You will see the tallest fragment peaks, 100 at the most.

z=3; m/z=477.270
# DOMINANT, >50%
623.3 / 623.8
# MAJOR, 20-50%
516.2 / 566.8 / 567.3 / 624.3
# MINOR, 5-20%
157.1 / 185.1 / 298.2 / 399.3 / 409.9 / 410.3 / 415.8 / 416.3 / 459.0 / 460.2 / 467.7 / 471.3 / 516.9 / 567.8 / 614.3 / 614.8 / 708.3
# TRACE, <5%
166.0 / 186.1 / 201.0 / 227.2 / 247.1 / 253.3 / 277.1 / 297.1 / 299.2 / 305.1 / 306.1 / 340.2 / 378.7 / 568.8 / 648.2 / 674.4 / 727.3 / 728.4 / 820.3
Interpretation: AILTGAFYPHIAR (0.90)
PTMs: none | Molecular formula: C68H104N18O16 | Monoisotopic mass: 1428.7878 Da | Matched intensity: 53% | Measured neutral mass: 1428.788 Da | Residues the ladder does not order: A1-I2, G5-F7, Y8-P9, H10-R13
Fragment matches:
378.7 y6^2+
516.2 y9^2+
566.8 y10^2+
623.3 y11^2+
416.3 y11^3+
185.1 b2
298.2 b3
399.3 b4
674.4 b7
467.7 b9^2+
614.3 y11-H2O^2+
459.0 b9-H2O^2+
157.1 a2 or y1-H2O
471.3 prec-H2O^3+

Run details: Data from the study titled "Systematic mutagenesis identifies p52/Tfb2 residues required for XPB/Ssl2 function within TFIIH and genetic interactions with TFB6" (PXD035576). organism=Saccharomyces cerevisiae. Sample details: material: Rad3-protein A immunoprecipitate (TFIIH) from whole-cell extract; medium: CSM minus leucine; extract: IgG pull-down, TEV elution, trypsin digest. Digestion protease: trypsin. Spectrometer: Orbitrap Eclipse. The fragment scans are low resolution (about ±0.5 m/z).